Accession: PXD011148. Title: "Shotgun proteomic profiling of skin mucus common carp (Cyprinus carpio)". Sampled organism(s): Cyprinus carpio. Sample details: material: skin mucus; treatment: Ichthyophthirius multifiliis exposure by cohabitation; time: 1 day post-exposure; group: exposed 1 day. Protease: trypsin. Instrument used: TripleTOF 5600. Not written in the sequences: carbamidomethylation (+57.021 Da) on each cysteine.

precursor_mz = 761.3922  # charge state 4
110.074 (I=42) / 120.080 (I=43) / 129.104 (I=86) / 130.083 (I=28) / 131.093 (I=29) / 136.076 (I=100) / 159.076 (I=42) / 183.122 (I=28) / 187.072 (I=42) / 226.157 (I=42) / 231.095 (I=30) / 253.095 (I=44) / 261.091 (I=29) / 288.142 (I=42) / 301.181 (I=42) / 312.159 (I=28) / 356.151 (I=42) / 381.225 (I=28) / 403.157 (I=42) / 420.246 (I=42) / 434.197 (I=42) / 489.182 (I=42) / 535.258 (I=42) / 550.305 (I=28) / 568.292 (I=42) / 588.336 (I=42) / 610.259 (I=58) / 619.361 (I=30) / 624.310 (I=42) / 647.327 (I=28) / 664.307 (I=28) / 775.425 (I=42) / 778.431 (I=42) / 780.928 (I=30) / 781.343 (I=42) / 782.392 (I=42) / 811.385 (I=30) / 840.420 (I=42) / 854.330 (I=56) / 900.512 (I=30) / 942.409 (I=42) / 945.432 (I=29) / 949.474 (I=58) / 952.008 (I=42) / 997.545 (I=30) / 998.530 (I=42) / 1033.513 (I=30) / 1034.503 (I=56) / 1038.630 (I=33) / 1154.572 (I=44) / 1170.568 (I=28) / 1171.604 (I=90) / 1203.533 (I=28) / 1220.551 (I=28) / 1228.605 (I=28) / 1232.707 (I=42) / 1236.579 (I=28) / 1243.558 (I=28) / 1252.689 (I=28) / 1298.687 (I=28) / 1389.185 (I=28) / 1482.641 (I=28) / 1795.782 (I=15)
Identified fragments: 110.074 is imm. H, 120.080 is imm. F, 129.104 is y1-H2O, 420.246 is y4, 780.928 is y14^2, 811.385 is y7, 854.330 is b8, 952.008 is b17^2
Shortlist:
  KHDDDGEGIVLFRPPLLSNKFEDSSVK (prob. 90%)
Modifications: none; Precursor error: -2.0 ppm; Share of listed intensity explained: 15%; Backbone bonds with an ion: 5 of 26; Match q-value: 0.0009; Order taken from the database: K1-G8, I9-R13, P14-L17, S18-K20, F21-D23, S24-K27